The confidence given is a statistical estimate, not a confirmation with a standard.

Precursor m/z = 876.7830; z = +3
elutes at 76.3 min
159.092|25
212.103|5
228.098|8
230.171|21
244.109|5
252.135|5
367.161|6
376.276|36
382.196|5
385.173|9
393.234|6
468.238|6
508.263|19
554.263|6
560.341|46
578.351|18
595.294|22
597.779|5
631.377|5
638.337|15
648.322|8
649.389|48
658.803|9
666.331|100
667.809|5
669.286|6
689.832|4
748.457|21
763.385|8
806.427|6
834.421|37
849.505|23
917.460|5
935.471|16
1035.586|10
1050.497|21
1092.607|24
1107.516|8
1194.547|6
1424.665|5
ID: (tmt)-YDSAPATDGSGTALGWTVAW(ox)K(tmt), 90%
Modified residues: a TMT 6/10/11-plex tag on the N-terminus, oxidation on W20 and a TMT 6/10/11-plex tag on K21
Formula: C113[13C]8H180N26[15N]2O37
Backbone bonds with an ion: 17 of 20
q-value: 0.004
Protein match: Streptavidin (P22629)
Location: 84-104
Matched peaks: immonium W (159.09), tag ion (230.17), internal GW (244.11), y1 (376.28), internal PATD (385.17), b1 (393.23), b2 (508.26), y2-18 (560.34), y2 (578.35), b3 (595.29), y3-18 (631.38), a4 (638.34), b4-18 (648.32), y3 (649.39), b4 (666.33), y4 (748.46), b5 (763.39), a6 (806.43), b6 (834.42), y5 (849.51), b7-18 (917.46), b7 (935.47), y6 (1035.59), b8 (1050.50), y7 (1092.61), b9 (1107.52), b10 (1194.55)

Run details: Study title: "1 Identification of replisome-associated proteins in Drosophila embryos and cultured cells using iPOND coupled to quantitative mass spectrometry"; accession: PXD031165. The material is from Drosophila melanogaster. The sample: extract: iPOND streptavidin pull-down of EdU-labelled nascent chromatin; multiplexed conditions: EdU pulse and thymidine chase replicates. Enzyme used for proteolysis: trypsin. Fragmentation used: HCD.